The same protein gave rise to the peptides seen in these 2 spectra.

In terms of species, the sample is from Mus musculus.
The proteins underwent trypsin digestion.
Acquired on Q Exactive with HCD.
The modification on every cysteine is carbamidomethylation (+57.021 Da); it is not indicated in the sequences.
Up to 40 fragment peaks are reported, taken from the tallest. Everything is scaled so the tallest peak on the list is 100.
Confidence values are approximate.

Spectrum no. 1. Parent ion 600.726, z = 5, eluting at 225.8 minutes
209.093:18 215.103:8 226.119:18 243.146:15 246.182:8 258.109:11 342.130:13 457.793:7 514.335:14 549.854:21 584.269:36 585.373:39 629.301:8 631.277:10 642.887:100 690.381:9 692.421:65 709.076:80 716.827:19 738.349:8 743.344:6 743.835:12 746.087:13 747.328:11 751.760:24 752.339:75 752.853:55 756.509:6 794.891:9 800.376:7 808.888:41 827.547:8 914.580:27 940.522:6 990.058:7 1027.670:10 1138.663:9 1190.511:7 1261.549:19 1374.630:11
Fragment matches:
246.18	y2
756.51	y6
827.55	y7
914.58	y8
457.79	y8++
1027.67	y9
514.34	y9++
549.85	y10++
585.37	y11++
642.89	y12++
692.42	y13++
709.08	y21+++
751.76	y22+++
243.15	b2
584.27	b5
747.33	b6
716.83	b13++
752.34	b14++
808.89	b15++
226.12	b2-NH3
743.34	b14-H2O++
743.84	b14-NH3++
800.38	b15-NH3++
215.10	int(VD)
258.11	int(GEA)
342.13	int(PED)
Ranking:
- NKPEDYQGGRTGEAIVDAALSALRQLVK [confident, 99%]

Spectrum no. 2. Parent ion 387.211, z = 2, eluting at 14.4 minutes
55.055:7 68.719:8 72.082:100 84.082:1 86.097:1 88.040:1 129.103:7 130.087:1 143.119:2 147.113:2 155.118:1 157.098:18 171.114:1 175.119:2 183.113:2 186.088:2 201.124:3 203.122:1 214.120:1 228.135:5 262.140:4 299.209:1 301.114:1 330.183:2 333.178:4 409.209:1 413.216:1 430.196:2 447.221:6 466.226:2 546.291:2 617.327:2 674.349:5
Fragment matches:
147.11	y1
262.14	y2
333.18	y3
447.22	y4
546.29	y5
617.33	y6
674.35	y7
157.10	b2
228.14	b3
130.09	y1-NH3
430.20	y4-NH3
129.10	a2
143.12	int(AV-CO)
171.11	int(AV)
186.09	int(NA)
214.12	int(VN)
301.11	int(NAD)
72.08	Imm-V
84.08	Imm-K-NH3
88.04	Imm-D
Ranking:
- VGAVNADK [confident, 99%]

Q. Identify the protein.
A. Protein disulfide-isomerase A6 (Pdia6, Q922R8).

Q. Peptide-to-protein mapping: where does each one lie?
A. VGAVNADK (78-85), NKPEDYQGGRTGEAIVDAALSALRQLVK (109-136).

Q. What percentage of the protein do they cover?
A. 36 of the 440 residues, or 8%.